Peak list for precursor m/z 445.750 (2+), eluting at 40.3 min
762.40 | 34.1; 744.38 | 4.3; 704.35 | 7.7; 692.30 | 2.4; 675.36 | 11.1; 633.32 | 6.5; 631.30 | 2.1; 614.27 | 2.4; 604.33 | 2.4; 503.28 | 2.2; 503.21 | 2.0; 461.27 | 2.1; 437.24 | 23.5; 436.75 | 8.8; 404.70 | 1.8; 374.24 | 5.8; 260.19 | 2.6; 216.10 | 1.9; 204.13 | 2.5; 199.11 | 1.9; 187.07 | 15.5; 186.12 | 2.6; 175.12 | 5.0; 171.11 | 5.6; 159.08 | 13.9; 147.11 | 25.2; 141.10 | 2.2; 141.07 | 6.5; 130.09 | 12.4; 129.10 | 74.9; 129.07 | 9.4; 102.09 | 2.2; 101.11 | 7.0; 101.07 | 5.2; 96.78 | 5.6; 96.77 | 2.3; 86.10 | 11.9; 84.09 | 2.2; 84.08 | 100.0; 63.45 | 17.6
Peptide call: KSATENIK
Confidence in the match: 0.80
Alternatives: KSATENLK (prob. 0.20)
I/L variants: identical fragment masses.
Neutral mass: 889.485 Da
Peak assignments under the best match: imm(K-NH3) = 84.08, imm(L/I) = 86.10, a1 = 101.11, y1-H2O = 129.10, y1-NH3 = 130.09, y1 = 147.11, b2-NH3 = 199.11, y2 = 260.19, y3 = 374.24, precursor-H2O^2+ = 436.75, precursor-NH3^2+ = 437.24, y4 = 503.28, y5 = 604.33, b6-NH3 = 614.27, b6 = 631.30, y6 = 675.36, b7 = 744.38, y7 = 762.40

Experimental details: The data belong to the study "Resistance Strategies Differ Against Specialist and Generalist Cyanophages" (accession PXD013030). Conditions of this sample: organism: Synechococcus; treatment: cyanophage infection. The proteins underwent trypsin digestion. Measured on Q Exactive (HCD).